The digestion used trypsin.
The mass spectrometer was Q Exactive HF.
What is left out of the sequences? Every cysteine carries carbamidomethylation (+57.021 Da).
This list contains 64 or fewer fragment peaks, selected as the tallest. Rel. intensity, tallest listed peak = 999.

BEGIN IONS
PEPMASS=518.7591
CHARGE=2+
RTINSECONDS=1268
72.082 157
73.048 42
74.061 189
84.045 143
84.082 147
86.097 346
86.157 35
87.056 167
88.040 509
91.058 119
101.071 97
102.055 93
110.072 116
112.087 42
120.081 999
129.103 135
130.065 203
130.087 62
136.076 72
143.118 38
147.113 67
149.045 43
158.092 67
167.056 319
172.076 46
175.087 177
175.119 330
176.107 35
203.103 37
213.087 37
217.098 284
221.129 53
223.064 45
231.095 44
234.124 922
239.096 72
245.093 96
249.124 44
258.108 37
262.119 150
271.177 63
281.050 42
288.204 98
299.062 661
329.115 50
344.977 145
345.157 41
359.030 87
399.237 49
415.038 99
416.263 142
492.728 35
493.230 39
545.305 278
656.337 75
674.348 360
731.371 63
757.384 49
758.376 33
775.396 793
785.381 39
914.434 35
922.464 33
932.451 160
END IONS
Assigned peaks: 175.119 (y(1)+), 288.204 (y(2)+), 416.263 (y(3)+), 545.305 (y(4)+), 674.348 (y(5)+), 775.396 (y(6)+), 922.464 (y(7)+), 262.119 (b(2)+), 158.092 (y(1)-NH3+), 271.177 (y(2)-NH3+), 399.237 (y(3)-NH3+), 656.337 (y(5)-H2O+), 757.384 (y(6)-H2O+), 758.376 (y(6)-NH3+), 245.093 (b(2)-NH3+), 345.157 (b(3)-H2O+), 87.056 (a(1)+), 234.124 (a(2)+), 221.129 (internal FT-CO), 249.124 (internal FT), 258.108 (internal EQ), 74.061 (immonium T), 84.045 (immonium E-H2O), 86.097 (immonium L/I), 101.071 (immonium Q), 102.055 (immonium E), 112.087 (immonium R-NH3), 120.081 (immonium F)
Shortlist:
* NFTEEQLR | 99%
Chemical formula: C44H69N13O16
Calculated mass: 1035.4985 Da
Mass error: +4.9 ppm
Share of listed intensity explained: 57%
Backbone bonds with an ion: 7 of 7
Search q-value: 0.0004